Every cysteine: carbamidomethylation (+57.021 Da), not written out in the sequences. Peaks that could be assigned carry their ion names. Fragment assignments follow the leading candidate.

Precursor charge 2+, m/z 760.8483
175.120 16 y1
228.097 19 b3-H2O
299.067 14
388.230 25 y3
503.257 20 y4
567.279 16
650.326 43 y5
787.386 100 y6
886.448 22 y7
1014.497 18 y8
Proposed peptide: ASSTCQVHFDNVR
Confidence: 0.99
Modifications: only the fixed ones | Elemental formula: C62H97N21O22S | Theoretical neutral mass: 1519.6838 Da | Precursor error: -1.1 ppm | Matched intensity: 90% | Species: Caenorhabditis elegans | Order taken from the database: A1-C5, N11-V12

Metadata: Organism: Caenorhabditis elegans. Recorded for this sample: material: whole animals, neuronal proteins labelled by TurboID; genotype: pkc-1(nj3) loss of function; pan-neuronal TurboID; time: young adult; extract: streptavidin-enriched proteins, total peptides. Peptides were produced with trypsin as the protease. Precursors were fragmented using HCD; instrument: Q Exactive HF.